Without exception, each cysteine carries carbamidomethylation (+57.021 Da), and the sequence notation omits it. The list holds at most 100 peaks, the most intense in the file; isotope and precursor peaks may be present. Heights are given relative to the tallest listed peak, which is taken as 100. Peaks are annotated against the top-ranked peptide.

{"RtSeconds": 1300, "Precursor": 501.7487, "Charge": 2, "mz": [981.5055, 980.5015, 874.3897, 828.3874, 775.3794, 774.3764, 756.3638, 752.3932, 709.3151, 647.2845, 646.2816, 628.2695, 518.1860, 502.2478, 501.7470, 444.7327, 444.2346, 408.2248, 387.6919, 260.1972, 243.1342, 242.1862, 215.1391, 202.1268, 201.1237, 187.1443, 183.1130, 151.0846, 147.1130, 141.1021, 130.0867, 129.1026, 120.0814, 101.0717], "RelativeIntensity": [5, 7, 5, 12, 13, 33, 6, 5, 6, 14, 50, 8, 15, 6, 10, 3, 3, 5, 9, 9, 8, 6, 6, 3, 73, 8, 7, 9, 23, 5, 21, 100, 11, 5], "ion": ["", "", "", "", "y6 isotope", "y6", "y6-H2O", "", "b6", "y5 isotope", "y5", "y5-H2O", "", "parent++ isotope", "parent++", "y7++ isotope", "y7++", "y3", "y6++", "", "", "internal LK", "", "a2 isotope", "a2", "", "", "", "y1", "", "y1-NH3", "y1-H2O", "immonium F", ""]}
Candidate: DLKSENFK with a sodium ion in place of a proton (+21.982 Da); the site is not settled (prob. 90%)
Observed mass: 1001.483 Da

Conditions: The sample was sourced from Equus caballus. Sample conditions: material: synovial fluid; extract: native (no depletion). Protease used: trypsin. The instrument was Q Exactive.